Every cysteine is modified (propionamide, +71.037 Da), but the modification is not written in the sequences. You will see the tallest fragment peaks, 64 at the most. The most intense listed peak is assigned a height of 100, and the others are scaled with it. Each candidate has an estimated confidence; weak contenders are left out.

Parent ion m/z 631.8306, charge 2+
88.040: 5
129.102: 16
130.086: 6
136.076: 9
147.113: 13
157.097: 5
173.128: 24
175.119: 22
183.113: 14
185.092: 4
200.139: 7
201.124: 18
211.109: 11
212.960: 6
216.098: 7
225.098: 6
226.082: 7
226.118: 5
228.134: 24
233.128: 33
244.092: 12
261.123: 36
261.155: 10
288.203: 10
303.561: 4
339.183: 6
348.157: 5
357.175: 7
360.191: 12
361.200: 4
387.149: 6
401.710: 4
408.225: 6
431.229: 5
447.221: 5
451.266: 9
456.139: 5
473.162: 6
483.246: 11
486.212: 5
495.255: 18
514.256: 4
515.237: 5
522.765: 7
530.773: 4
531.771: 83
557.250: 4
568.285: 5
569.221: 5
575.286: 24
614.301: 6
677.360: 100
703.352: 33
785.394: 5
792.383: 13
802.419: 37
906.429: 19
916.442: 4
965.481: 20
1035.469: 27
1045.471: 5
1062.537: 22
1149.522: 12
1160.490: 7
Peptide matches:
1) ISPYVAHSFNK 99%
Modifications: none | Theoretical neutral mass: 1261.6455 Da | Error: +0.9 ppm | Explained intensity: 58% | Cleavages seen: 9 of 10 | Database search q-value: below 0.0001 | Protein: Pyruvate carboxylase, mitochondrial (PC, Q29RK2) | Protein positions: 590-600 | Stretches of unproven order: A6-H7
Assigned peaks: y1 at 147.11; y2 at 261.16; y3 at 408.23; y4 at 495.26; y6 at 703.35; y7 at 802.42; y7(2+) at 401.71; y8 at 965.48; y8(2+) at 483.25; y9 at 1062.54; y9(2+) at 531.77; y10(2+) at 575.29; b2 at 201.12; y1-18 at 129.10; y1-17 at 130.09; y5-18 at 614.30; y7-17 at 785.39; y9-18(2+) at 522.77; b2-18 at 183.11; a2 at 173.13; SP-28 internal at 157.10; SP internal at 185.09; HS internal at 225.10; PY-28 internal at 233.13; PY internal at 261.12; SPY internal at 348.16; PYV internal at 360.19; PYVA internal at 431.23; SPYV internal at 447.22; HSFN internal at 486.21; PYVAH internal at 568.29; Imm-Y at 136.08
Probable second peptide in the scan: INENDPEYIR [z=2] - y1 at 175.12; b2 at 228.13; y2 at 288.20; b3 at 357.18; y3 at 451.27; y5 at 677.36; y6 at 792.38; y7 at 906.43; y8 at 1035.47; y9 at 1149.52

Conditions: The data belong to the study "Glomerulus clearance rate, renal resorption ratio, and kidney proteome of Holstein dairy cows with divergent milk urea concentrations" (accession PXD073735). Organism(s): Bos taurus. Sample conditions: strain: German Holstein; material: kidney cortex and medulla; medium: total mixed ration, 15% crude protein. Proteins were proteolysed with trypsin. These spectra were measured on Q Exactive HF.